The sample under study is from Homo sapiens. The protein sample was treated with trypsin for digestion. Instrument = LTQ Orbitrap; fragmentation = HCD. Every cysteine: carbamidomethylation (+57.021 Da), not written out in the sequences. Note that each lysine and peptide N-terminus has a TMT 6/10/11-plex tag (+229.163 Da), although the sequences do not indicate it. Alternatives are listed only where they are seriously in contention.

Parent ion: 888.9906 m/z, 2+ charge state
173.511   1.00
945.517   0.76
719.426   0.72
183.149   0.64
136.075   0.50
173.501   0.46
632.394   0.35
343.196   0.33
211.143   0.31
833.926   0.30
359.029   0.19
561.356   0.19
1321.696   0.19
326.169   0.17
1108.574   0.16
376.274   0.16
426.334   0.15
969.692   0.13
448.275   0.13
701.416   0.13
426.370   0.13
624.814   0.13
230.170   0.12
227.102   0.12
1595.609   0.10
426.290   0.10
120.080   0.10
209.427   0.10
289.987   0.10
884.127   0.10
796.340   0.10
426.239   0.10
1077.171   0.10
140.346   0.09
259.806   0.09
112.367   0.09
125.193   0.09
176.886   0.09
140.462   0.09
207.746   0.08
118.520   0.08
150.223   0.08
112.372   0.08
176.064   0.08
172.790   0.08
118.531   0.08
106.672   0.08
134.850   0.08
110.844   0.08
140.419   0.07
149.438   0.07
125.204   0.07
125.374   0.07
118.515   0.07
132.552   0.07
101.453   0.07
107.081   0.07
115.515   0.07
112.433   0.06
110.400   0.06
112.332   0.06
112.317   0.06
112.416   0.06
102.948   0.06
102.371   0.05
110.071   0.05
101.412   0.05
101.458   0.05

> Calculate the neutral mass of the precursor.
The expression (m/z − 1.00728) × 2 evaluates to 1775.967 Da.

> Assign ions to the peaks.
y3 +PIN 343.20
b2 +AF 448.28
b3 +L 561.36
b4 +A 632.39
b5 +S 719.43
b7 +PE 945.52
b8 +Y 1108.57
b10 +VN 1321.70
y3-NH3 326.17
b5-H2O 701.42
imm F 120.08
imm Y 136.08
tag ion 230.17

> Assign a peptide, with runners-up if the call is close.
AFLASPEYVNLPIN, 0.99